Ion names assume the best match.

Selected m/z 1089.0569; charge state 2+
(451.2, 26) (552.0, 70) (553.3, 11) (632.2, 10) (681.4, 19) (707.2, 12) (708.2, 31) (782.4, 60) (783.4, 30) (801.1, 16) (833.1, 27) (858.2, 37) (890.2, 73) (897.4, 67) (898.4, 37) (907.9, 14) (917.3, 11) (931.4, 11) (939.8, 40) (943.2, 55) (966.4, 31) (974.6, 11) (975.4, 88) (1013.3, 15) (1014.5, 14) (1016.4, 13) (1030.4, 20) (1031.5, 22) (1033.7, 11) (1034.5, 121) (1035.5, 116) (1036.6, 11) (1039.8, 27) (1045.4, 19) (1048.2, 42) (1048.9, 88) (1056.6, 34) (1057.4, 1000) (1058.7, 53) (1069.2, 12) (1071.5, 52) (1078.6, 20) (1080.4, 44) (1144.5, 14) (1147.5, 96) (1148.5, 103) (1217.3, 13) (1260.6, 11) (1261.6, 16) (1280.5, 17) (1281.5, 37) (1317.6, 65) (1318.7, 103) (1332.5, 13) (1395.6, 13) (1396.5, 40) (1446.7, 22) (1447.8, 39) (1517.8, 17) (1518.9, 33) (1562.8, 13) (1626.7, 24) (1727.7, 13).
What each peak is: {"451.2": "y1", "681.4": "y3", "782.4": "y4", "783.4": "y4 M+1", "833.1": "y12++", "897.4": "y5", "898.4": "y5 M+1", "917.3": "b9", "975.4": "y15++", "1030.4": "b10", "1034.5": "y6", "1147.5": "y7", "1317.6": "y9", "1395.6": "b13", "1446.7": "y10"}
Peptide call: VEAVNM[Oxidation]AEGIIHDTETK[TMTpro] (99%)
Molecular formula: C86[13C]7H154N22[15N]2O33S
Calculated mass: 2176.1006 Da
Matched intensity: 22%
Backbone bonds with an ion: 11 of 16
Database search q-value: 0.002
Protein match: Stress-70 protein, mitochondrial (Hspa9, P38647)
Protein positions: 579-595
Measured neutral mass: 2176.099 Da

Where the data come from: This sample is of Mus musculus origin. Sample conditions: strain: E14 embryonic stem cells, DPY30-mAID; material: cells; extract: immunoprecipitate; mixed conditions: vehicle (DMSO) 0 h and auxin 8 h; anti-RNA polymerase II and IgG control pull-downs. Peptides were produced with trypsin as the protease. How were the spectra acquired? On Orbitrap Fusion Lumos, using CID. MS2 resolution: low (0.5 m/z tolerance).